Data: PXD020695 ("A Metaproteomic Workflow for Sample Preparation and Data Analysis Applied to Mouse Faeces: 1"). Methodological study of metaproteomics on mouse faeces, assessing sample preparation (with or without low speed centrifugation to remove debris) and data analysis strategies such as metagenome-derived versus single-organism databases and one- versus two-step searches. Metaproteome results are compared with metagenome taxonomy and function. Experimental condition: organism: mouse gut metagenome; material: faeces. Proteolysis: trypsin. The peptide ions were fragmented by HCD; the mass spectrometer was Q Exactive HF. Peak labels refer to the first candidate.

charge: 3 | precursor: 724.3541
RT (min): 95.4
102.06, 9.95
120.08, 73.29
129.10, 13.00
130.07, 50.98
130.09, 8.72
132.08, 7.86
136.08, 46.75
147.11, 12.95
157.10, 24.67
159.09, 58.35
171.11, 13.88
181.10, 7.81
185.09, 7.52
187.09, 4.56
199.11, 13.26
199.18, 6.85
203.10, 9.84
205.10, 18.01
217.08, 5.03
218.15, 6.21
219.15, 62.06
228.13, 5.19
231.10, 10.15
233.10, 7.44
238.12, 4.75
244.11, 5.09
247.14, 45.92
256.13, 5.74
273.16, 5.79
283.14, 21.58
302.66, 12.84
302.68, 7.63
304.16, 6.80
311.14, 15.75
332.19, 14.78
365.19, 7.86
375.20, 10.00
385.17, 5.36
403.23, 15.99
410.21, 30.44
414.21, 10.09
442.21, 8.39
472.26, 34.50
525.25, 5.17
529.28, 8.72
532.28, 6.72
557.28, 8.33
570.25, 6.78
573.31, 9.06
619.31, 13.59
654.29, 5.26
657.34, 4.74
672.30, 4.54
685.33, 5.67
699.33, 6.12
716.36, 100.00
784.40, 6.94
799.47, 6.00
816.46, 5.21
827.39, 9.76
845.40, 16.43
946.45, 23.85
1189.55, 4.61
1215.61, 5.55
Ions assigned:
* 716.36 = y7
* 120.08 = immonium F
* 219.15 = a2
* 159.09 = immonium W
* 136.08 = immonium Y
* 247.14 = b2
* 410.21 = b3
* 157.10 = internal-VG
* 946.45 = y9
* 283.14 = internal-YF-CO
* 845.40 = y8
* 403.23 = y4
* 311.14 = internal-YF
* 332.19 = y3
* 171.11 = internal-PT-CO
* 619.31 = y6
* 199.11 = internal-PT
* 129.10 = y1-H2O
* 147.11 = y1
* 231.10 = internal-TE
* 375.20 = internal-FVGA
* 102.06 = immonium E
* 203.10 = internal-TE-CO
* 827.39 = y8-H2O
* 130.09 = y1-NH3
* 529.28 = a4
* 442.21 = internal-PTGW
* 557.28 = b4
* 181.10 = internal-PT-H2O
* 185.09 = internal-PS
* 784.40 = b7
* 304.16 = internal-FVG
* 570.25 = internal-PSEANA
* 532.28 = y5
* 218.15 = y2
* 699.33 = y7-NH3
* 256.13 = internal-PTG
* 385.17 = internal-PSEA
* 228.13 = internal-VGA
* 244.11 = internal-GW
* 217.08 = internal-SE
* 238.12 = internal-PTG-H2O
* 1189.55 = y11
* 672.30 = internal-PTGWTE
Hits:
#1 FVYFVGAPTGWTEPSEANAK | high
Mods: none; Elemental formula: C102H143N23O30; Precursor mass error: +1.5 ppm; Matched intensity: 78%; Backbone bonds with an ion: 14 of 19; Order not fixed by the main ion series: F1-V2, V5-A7, P8-T9, G10-W11